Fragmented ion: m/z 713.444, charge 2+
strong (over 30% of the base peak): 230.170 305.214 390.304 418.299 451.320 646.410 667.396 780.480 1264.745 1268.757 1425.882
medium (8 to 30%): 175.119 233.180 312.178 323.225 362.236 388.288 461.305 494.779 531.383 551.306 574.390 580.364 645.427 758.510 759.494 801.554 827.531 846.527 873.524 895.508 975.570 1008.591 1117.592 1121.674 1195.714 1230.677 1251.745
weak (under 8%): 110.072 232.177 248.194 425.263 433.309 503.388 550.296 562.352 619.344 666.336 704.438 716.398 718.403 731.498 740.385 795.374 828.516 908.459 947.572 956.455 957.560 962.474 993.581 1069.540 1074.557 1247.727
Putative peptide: (tmtpro)-LIDLSEK(tmtpro) - 0.55; else (tmtpro)-LIDISEK(tmtpro) - 0.40
I/L variants: identical fragment masses.
Peaks accounted for for the first candidate: y1 (451.320), y2 (580.364), y3 (667.396), y4 (780.480), y5 (895.508), y6 (1008.591), b1 (418.299), b2 (531.383), b3 (646.410), b4 (759.494), b5 (846.527), b6 (975.570), y1-18 (433.309), y2-18 (562.352), b5-18 (828.516), b6-18 (957.560), a1 (390.304), a2 (503.388), a4 (731.498), a6 (947.572), parent-18(2+) (704.438), parent (1425.882), whole tag (305.214)

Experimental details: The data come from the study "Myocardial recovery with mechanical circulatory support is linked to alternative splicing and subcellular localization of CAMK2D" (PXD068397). The sample originates from Homo sapiens. Proteolysis was carried out with trypsin. Recorded on Q Exactive HF-X. Fragment peaks have been charge-reduced to 1+ wherever their charge could be determined.